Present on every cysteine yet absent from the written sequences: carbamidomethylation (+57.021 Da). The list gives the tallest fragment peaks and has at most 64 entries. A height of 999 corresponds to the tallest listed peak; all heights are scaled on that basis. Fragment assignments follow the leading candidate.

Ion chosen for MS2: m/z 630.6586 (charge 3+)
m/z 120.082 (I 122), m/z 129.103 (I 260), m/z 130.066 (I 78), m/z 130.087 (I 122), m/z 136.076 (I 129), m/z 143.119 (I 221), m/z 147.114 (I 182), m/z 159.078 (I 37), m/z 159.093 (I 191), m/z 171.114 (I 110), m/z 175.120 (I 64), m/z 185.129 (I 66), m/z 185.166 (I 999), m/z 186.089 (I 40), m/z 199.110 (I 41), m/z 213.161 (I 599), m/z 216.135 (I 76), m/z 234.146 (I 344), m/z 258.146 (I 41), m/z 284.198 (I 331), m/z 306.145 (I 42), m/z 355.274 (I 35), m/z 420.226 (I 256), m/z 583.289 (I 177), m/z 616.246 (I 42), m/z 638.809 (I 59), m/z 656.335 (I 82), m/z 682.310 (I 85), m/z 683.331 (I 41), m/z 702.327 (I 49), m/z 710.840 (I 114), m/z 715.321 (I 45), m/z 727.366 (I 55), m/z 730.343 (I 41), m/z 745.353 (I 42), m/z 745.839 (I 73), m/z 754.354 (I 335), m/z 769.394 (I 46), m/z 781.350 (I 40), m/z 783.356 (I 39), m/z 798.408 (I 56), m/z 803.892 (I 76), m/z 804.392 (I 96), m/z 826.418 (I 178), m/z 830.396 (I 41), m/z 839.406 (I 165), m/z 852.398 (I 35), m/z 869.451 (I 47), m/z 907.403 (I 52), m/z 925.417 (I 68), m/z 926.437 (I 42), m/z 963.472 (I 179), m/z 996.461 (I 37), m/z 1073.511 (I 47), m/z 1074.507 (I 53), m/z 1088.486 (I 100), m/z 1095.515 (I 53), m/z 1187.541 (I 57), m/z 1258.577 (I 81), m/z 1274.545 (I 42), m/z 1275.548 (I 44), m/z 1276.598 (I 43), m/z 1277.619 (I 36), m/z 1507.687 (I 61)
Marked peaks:
| m/z | ion |
|---|---|
| 147.114 | y(1) +K |
| 234.146 | y(2) +S |
| 420.226 | y(3) +W |
| 583.289 | y(4) +Y |
| 769.394 | y(6) +SV |
| 826.418 | y(7) +G |
| 963.472 | y(8) +H |
| 1276.598 | y(11) +GQQ |
| 638.809 | y(11)^2 |
| 710.840 | y(13)^2 +GS |
| 1507.687 | y(14) +S |
| 754.354 | y(14)^2 |
| 803.892 | y(15)^2 +V |
| 839.406 | y(16)^2 +A |
| 213.161 | b(2) +VI |
| 284.198 | b(3) +A |
| 129.103 | y(1)-H2O |
| 130.087 | y(1)-NH3 |
| 216.135 | y(2)-H2O |
| 1073.511 | y(9)-H2O |
| 1074.507 | y(9)-NH3 |
| 702.327 | y(13)-NH3^2 |
| 745.353 | y(14)-H2O^2 |
| 745.839 | y(14)-NH3^2 |
| 830.396 | y(16)-H2O^2 |
| 727.366 | b(15)-NH3^2 |
| 185.166 | a(2) |
| 143.119 | internal-AV-CO |
| 171.114 | internal-AV |
| 185.129 | internal-IA |
| 186.089 | internal-GQ |
| 258.146 | internal-AVS |
| 136.076 | imm. Y |
| 159.093 | imm. W |
| 804.392 | y(15)^2 isotope |
Sequences that fit:
- VIAVSGSGQQHGSVYWSK [99%]
Calculated mass: 1888.9432 Da
Precursor mass error: +5.7 ppm
Share of listed intensity explained: 79%
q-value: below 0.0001
Observed mass: 1888.954 Da

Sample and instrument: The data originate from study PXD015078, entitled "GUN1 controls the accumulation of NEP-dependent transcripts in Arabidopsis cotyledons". Sampled organism(s): Arabidopsis thaliana. Conditions of this sample: strain: Col-0; genotype: wild type; material: seedlings (cotyledons); treatment: none (no lincomycin); time: 6 days after sowing; extract: soluble protein fraction. The protease here was trypsin. Spectrometer: Q Exactive.